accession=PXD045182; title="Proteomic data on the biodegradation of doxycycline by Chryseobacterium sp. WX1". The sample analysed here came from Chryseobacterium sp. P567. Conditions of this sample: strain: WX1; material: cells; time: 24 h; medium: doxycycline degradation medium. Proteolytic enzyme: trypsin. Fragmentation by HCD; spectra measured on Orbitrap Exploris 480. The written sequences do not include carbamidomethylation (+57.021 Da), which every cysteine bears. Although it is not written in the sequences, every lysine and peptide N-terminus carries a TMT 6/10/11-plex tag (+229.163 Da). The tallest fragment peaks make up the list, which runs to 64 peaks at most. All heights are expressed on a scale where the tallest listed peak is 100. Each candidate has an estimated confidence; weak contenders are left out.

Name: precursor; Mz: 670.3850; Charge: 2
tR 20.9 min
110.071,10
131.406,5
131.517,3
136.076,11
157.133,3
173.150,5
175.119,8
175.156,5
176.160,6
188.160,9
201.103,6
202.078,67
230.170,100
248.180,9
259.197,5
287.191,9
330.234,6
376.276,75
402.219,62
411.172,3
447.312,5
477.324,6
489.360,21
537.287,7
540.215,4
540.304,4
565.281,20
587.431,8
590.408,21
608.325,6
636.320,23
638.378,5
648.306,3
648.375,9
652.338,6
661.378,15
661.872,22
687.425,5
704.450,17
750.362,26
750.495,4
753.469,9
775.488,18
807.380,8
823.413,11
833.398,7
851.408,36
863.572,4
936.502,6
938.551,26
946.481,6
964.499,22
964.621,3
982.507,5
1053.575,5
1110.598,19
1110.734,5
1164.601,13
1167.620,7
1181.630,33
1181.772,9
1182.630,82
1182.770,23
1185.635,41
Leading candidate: GDYANTIK (prob. 0.99)
Chemical formula: C54[13C]8H100N12[15N]2O18
Precursor error: +0.4 ppm
Share of listed intensity explained: 56%
Protein: RagB/SusD family nutrient uptake outer membrane protein (EG352_09535, A0AAD1DV30)
Location: 239-246
Observed mass: 1338.755 Da
Order not shown by the fragments: none
Fragment assignments:
- 376.276: y1+
- 489.360: y2+
- 590.408: y3+
- 704.450: y4+
- 775.488: y5+
- 938.551: y6+
- 1053.575: y7+
- 287.191: b1+
- 402.219: b2+
- 565.281: b3+
- 636.320: b4+
- 750.362: b5+
- 851.408: b6+
- 964.499: b7+
- 687.425: y4-NH3+
- 833.398: b6-H2O+
- 946.481: b7-H2O+
- 259.197: a1+
- 537.287: a3+
- 608.325: a4+
- 823.413: a6+
- 936.502: a7+
- 661.378: precursor-H2O++
- 661.872: precursor-NH3++
- 136.076: Imm-Y
- 230.170: cleaved tag